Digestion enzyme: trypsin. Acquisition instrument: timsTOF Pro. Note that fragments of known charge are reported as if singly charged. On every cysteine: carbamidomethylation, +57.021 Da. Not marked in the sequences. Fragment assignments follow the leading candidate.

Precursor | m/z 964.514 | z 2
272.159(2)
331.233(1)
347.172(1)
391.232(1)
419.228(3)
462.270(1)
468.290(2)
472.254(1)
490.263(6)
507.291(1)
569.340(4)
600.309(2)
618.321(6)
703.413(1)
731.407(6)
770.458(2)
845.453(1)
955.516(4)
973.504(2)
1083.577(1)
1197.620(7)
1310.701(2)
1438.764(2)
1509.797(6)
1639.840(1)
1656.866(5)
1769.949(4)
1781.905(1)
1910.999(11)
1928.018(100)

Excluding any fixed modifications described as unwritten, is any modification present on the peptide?
No, none.

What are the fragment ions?
y_3 = 331.233; y_4 = 468.290; y_5 = 569.340; y_9 = 955.516; y_10 = 1083.577; y_11 = 1197.620; y_12 = 1310.701; y_13 = 1438.764; y_14 = 1509.797; y_15 = 1656.866; y_16 = 1769.949; b_3 = 272.159; b_4 = 419.228; b_5 = 490.263; b_6 = 618.321; b_7 = 731.407; b_8 = 845.453; b_9 = 973.504; b_17 = 1781.905; y_15-NH3 = 1639.840; b_5-H2O = 472.254; b_6-H2O = 600.309; a_4 = 391.232; a_5 = 462.270; a_7 = 703.413; p = 1928.018; internal-FAQ = 347.172

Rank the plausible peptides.
SALFAQINQGESITHALK
Estimated confidence: near certain, 99%
Close rivals: n/a

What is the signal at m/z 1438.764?
The signal at m/z 1438.764 is annotated y_13: the last 13 residues (QINQGESITHALK), charge 1+.

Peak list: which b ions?
b3, b4, b5, b6, b7, b8, b9 and b17.

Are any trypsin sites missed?
The peptide contains none.

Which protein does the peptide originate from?
Adenylyl cyclase-associated protein 1 (Cap1, P40124), residues 254 to 271.